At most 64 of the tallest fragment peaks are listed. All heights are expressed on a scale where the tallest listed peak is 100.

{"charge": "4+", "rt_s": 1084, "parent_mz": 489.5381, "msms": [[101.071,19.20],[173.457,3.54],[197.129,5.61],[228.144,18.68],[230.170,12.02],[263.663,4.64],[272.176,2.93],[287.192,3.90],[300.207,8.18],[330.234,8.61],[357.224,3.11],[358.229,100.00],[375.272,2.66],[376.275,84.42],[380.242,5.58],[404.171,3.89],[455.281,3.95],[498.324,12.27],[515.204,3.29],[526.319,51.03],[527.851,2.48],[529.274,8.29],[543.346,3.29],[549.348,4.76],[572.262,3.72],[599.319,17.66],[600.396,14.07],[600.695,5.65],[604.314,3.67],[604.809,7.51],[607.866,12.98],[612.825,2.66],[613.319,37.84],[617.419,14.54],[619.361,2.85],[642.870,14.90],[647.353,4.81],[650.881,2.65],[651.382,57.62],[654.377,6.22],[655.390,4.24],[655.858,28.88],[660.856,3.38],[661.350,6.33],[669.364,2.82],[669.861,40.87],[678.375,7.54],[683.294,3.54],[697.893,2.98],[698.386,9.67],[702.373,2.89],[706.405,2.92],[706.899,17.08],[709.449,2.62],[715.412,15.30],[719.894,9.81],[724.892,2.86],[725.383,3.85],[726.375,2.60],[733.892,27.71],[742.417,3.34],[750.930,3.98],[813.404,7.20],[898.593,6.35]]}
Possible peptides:
#1 (+229.16)-GAPAQSC(+57.02)RPALQIK(+229.16)	0.99
PTMs: a TMT 6/10/11-plex tag on the N-terminus, carbamidomethylation on C7 and a TMT 6/10/11-plex tag on K14
Formula: C79[13C]8H149N23[15N]2O23S
Monoisotopic mass: 1954.1188 Da
Cleavages seen: 12 of 13
Protein: Stabilizer of axonemal microtubules 1 (SAXO1, Q8IYX7)
Organism: Homo sapiens
Order not shown by the fragments: P9-A10
What each peak is: 358.229 (b2), 376.275 (y1), 651.382 (y9 2+), 526.319 (b4), 669.861 (b11 2+), 613.319 (b10 2+), 733.892 (b12 2+), 101.071 (imm Q), 706.899 (y10-NH3 2+), 715.412 (y10 2+), 642.870 (y9-NH3 2+), 617.419 (y3), 600.396 (y3-NH3), 607.866 (y8 2+), 498.324 (a4), 230.170 (cleaved tag), 330.234 (a2), 529.274 (b8 2+), 604.809 (b10-NH3 2+), 898.593 (y6), 661.350 (b11-NH3 2+), 654.377 (b5), 750.930 (y11 2+), 455.281 (b3), 287.192 (b1), 404.171 (int. SC(+57.02)R), 725.383 (b12-NH3 2+), 604.314 (b10-H2O 2+), 660.856 (b11-H2O 2+), 742.417 (y11-NH3 2+), 706.405 (y10-H2O 2+), 724.892 (b12-H2O 2+), 527.851 (y7 2+)

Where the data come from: Sample species: Homo sapiens. Sample details: material: sperm from semen; clinical group: normal. Protease for the digest: trypsin. Instrument = Orbitrap Fusion; fragmentation = HCD.